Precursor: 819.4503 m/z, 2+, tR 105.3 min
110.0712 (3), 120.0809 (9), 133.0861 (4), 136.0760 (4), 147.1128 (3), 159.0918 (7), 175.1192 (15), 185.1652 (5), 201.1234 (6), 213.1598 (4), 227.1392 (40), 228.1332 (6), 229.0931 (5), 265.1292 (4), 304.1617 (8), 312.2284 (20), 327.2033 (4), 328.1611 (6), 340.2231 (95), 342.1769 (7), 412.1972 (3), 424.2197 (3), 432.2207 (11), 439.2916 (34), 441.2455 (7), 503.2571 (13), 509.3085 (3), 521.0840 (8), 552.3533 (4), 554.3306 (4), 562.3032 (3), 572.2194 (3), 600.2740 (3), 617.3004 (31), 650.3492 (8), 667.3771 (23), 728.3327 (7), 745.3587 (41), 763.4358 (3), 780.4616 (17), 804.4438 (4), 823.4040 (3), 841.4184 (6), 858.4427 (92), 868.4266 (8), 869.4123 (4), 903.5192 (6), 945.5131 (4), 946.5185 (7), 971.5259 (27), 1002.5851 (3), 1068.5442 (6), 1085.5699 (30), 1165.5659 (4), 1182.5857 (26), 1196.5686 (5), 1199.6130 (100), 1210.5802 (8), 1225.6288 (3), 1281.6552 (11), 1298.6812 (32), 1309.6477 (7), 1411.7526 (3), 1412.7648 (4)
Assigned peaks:
175.1192	y1 +R
304.1617	y2 +E
432.2207	y3 +Q
503.2571	y4 +A
617.3004	y5 +N
745.3587	y6 +Q
858.4427	y7 +L
971.5259	y8 +I
1085.5699	y9 +N
1199.6130	y10 +N
1298.6812	y11 +V
227.1392	b2 +(+27.99)-VV
340.2231	b3 +L
439.2916	b4 +V
667.3771	b6 +NN
780.4616	b7 +I
600.2740	y5-NH3
728.3327	y6-NH3
841.4184	y7-NH3
1068.5442	y9-NH3
1182.5857	y10-NH3
1281.6552	y11-NH3
650.3492	b6-NH3
763.4358	b7-NH3
312.2284	a3
185.1652	internal-VL-CO
213.1598	internal-VL
228.1332	internal-NI
229.0931	internal-NN
327.2033	internal-LVN
328.1611	internal-VNN
342.1769	internal-NNI
441.2455	internal-LVNN
Match: (+27.99)-VVLVNNILQNAQER - 0.85 / another sequence or form - 0.15
Mods: formylation on the N-terminus
Formula: C70H120N22O23
Calculated mass: 1636.8897 Da
Precursor mass error: -2.2 ppm
Share of listed intensity explained: 84%
Protein match: SNARE-associated protein Snapin (Snapin, Q9Z266)
Measured neutral mass: 1636.886 Da

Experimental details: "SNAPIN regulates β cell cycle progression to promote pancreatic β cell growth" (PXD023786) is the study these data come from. The material is from Mus musculus. Anti-Flag immunoprecipitation eluates from Min6 cells were reduced with DTT, alkylated with iodoacetamide, digested with trypsin on 10 kDa filters (FASP), desalted on StageTips, and analysed by shotgun LC-MS/MS on an Orbitrap Fusion Lumos. The sample: strain: Min6; material: pancreatic beta cell line cells; treatment: anti-Flag pull-down; extract: Flag immunoprecipitation eluate. Protein digestion was performed with trypsin. Instrument used: Orbitrap Fusion Lumos. Fragmentation used: HCD.